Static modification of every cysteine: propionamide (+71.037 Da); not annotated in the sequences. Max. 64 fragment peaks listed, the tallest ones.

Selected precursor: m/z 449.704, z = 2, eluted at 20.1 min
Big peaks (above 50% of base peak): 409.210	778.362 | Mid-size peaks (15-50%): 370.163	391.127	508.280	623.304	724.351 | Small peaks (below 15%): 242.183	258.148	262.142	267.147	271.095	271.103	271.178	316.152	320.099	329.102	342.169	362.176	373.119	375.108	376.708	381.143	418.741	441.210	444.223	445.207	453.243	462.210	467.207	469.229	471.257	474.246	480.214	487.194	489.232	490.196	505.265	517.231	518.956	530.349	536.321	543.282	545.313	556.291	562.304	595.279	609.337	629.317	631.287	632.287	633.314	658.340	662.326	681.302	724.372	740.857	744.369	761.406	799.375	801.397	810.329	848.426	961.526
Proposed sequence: CTDVFDK - very high
Modified residues: only the fixed ones
Elemental formula: C38H59N9O14S
Calculated mass: 897.3902 Da
Bond coverage: 5 of 6
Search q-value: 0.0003
Source protein: Heat shock 70 kDa protein 12A (HSPA12A, O43301)
Position in protein: 564-570
Taxon: Homo sapiens
Neutral mass: 897.393 Da
Residues the ladder does not order: D6-K7
Labelled peaks:
y3	409.210
y5	623.304
y6	724.351
y4	508.280
b3	391.127
int. TDV	316.152
b3-H2O	373.119
y2	262.142
b4	490.196

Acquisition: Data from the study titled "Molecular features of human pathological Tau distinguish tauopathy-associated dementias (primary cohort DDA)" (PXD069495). Organism of origin: Homo sapiens. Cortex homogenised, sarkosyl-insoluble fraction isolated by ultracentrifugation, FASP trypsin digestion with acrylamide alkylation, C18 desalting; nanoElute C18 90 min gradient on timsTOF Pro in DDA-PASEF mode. Cleavage enzyme: trypsin. Instrument for these spectra: timsTOF Pro.